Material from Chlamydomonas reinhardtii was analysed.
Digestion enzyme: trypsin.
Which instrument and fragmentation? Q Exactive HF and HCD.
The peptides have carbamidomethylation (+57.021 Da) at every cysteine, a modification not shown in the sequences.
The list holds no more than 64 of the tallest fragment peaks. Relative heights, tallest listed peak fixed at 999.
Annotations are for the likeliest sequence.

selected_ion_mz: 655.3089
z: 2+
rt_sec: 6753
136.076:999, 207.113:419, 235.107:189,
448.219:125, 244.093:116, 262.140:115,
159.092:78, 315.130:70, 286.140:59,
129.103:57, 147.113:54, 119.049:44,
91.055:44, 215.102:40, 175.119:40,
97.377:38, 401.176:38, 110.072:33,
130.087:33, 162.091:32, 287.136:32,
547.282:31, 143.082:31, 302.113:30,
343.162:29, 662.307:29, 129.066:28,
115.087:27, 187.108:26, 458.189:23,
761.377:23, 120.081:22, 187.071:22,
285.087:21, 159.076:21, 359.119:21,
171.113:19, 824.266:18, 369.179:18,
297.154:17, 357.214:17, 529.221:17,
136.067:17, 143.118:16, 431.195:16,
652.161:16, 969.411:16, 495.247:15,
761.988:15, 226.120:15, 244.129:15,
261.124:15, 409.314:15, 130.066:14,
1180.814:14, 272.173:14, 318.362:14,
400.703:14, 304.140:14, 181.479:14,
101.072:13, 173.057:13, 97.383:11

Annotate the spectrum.
147.11 → y1
262.14 → y2
448.22 → y3
547.28 → y4
662.31 → y5
761.38 → y6
235.11 → b2
129.10 → y1-H2O
130.09 → y1-NH3
244.13 → y2-H2O
431.20 → y3-NH3
207.11 → a2
101.07 → AG-CO internal
115.09 → AA-CO internal
129.07 → AG internal
143.08 → AA internal
143.12 → AV-CO internal
159.08 → DA-CO internal
171.11 → AV internal
173.06 → GD internal
187.07 → DA internal
187.11 → VD-CO internal
215.10 → VD internal
244.09 → AGD internal
286.14 → DAV internal
302.11 → WD internal
315.13 → AAGD internal
343.16 → GDAV internal
136.08 → immonium Y
159.09 → immonium W

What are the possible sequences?
YAAGDAVDVWDK
Match probability: 99%

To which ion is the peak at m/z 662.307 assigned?
The peak at m/z 662.307 comes from y5, that is, the last 5 residues (DVWDK), charge 1+.

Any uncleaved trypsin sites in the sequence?
None were missed.

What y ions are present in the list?
y1, y2, y3, y4, y5 and y6.

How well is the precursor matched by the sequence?
+3.5 ppm, based on a calculated m/z of 655.3066.